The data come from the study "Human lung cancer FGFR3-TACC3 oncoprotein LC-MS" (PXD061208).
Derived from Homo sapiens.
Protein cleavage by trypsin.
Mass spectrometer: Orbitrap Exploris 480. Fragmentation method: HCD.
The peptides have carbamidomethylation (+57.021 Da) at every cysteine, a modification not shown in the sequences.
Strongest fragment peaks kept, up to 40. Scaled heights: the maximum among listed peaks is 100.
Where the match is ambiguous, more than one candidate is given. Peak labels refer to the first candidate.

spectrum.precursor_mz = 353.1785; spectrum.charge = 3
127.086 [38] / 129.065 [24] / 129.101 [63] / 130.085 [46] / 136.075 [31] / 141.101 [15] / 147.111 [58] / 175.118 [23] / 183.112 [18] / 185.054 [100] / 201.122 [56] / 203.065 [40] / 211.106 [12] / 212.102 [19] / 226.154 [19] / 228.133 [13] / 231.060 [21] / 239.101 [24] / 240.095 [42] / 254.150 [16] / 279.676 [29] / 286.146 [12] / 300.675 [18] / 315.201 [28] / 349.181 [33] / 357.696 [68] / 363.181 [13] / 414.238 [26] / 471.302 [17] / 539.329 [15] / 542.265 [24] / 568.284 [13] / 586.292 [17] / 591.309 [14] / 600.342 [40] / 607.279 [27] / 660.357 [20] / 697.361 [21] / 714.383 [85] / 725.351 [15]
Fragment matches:
  147.11 y1+
  315.20 y3+
  471.30 y4+
  600.34 y5+
  300.68 y5++
  714.38 y6+
  357.70 y6++
  414.24 y7++
  231.06 b2+
  129.10 y1-H2O+
  130.09 y1-NH3+
  201.12 y2-NH3+
  697.36 y6-NH3+
  349.18 y6-NH3++
  203.07 a2+
  228.13 int(LN)
First choice: DDLNERPAK (confidence 99%)
Modifications: none
Chemical formula: C43H72N14O17
Calculated mass: 1056.5200 Da
Matched intensity: 52%
Cleavages seen: 6 of 8
Protein match: Transcriptional repressor NF-X1 (NFX1, Q12986)
Observed mass: 1056.514 Da